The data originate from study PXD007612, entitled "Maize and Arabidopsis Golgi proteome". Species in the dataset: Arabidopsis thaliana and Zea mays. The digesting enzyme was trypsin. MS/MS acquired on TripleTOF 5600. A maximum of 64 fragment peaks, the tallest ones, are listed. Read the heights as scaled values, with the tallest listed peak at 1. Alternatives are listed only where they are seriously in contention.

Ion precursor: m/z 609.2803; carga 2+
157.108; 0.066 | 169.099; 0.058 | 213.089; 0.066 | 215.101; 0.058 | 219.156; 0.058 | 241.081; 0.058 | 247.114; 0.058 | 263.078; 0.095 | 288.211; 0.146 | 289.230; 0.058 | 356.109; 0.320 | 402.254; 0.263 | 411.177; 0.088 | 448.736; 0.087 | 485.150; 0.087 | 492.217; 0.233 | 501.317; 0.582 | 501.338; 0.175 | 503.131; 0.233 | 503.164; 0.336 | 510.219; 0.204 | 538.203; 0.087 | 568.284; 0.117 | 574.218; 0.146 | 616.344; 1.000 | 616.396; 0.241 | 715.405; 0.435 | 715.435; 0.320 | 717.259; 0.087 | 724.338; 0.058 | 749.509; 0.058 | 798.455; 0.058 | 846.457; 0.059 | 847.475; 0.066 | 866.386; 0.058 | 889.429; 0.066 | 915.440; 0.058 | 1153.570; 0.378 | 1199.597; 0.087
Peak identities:
616.34  y(5)
501.32  y(4)
715.41  y(6)
356.11  b(3)
402.25  y(3)
503.13  b(4)
288.21  y(2)
485.15  b(4)-H2O
717.26  b(6)
157.11  y(1)-H2O
213.09  a(2)
215.10  int(VD)
241.08  b(2)
247.11  int(M(ox)V)
798.46  y(7)-CH4SO
Leading candidate: (pyro)-QEDM(ox)VDVNLR 0.99
Modified residues: cyclisation to pyroglutamate on the N-terminus and oxidation on M4
Precursor error: +5.5 ppm
Explained intensity: 52%
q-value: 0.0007
Measured neutral mass: 1216.546 Da
Order not fixed by the main ion series: Q1-E2, L9-R10